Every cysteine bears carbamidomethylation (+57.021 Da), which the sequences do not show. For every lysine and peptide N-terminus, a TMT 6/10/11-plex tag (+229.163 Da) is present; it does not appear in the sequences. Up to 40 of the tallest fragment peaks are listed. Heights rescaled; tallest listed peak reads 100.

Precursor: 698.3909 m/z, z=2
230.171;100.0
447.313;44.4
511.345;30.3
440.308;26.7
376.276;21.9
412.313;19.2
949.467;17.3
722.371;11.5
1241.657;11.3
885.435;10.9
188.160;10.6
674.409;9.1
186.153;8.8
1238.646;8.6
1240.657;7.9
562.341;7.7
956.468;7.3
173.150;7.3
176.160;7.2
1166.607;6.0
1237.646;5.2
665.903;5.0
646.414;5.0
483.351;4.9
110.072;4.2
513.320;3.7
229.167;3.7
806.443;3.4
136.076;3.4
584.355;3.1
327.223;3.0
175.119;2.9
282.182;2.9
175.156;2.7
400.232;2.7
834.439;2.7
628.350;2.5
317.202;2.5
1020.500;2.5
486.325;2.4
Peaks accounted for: 376.276 y1 | 447.313 y2 | 562.341 y3 | 722.371 y4 | 885.435 y5 | 956.468 y6 | 327.223 b1 | 440.308 b2 | 511.345 b3 | 674.409 b4 | 834.439 b5 | 949.467 b6 | 1020.500 b7 | 412.313 a2 | 483.351 a3 | 646.414 a4 | 806.443 a5 | 136.076 imm Y | 230.171 cleaved tag
Peptide: PLAYCDAK, 99%
Formula: C57[13C]8H104N12[15N]2O17S; Monoisotopic mass: 1394.7634 Da; Share of listed intensity explained: 75%; Bond coverage: 7 of 7; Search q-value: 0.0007

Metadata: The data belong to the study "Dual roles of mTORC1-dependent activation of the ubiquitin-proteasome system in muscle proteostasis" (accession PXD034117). The sample analysed here came from Mus musculus. Experimental condition: material: skeletal muscle. The peptides result from digestion with trypsin. Instrument = Q Exactive HF.